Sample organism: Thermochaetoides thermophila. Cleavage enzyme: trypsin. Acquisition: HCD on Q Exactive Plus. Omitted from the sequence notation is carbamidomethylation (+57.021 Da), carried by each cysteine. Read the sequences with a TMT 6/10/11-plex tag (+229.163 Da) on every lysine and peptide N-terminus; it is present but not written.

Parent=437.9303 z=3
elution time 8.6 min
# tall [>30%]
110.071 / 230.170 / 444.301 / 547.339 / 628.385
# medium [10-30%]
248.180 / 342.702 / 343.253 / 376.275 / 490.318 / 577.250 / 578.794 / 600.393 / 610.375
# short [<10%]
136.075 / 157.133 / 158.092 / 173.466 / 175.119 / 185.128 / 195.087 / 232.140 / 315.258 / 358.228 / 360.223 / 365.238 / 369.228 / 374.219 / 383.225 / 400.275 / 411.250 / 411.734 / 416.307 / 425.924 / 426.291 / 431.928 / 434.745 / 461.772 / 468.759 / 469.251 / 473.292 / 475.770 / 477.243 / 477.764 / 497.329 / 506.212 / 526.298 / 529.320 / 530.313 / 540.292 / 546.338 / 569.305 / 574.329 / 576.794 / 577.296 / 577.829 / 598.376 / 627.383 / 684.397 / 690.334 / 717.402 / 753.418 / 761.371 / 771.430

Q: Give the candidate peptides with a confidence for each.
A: LTPSHGNK
Estimated probability: 99%

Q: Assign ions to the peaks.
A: y3 547.339, Imm-H 110.071, b4 628.385, b2 444.301, whole tag 230.170, b4-H2O 610.375, y2 490.318, a4 600.393, y1 376.275, y4²⁺ 342.702, b1 343.253, y4 684.397, y6²⁺ 434.745, y5 771.430, b5²⁺ 383.225, a1 315.258, b6²⁺ 411.734, b5-H2O²⁺ 374.219, p-H2O³⁺ 431.928, b2-H2O 426.291, y3-NH3 530.313, y2-NH3 473.292, HG internal 195.087, b7²⁺ 468.759, a2 416.307, y5-H2O 753.418

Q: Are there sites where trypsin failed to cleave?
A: No, none.

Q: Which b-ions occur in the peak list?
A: b1, b2, b4, b5, b6 and b7.

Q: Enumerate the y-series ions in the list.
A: y1, y2, y3, y4, y5 and y6.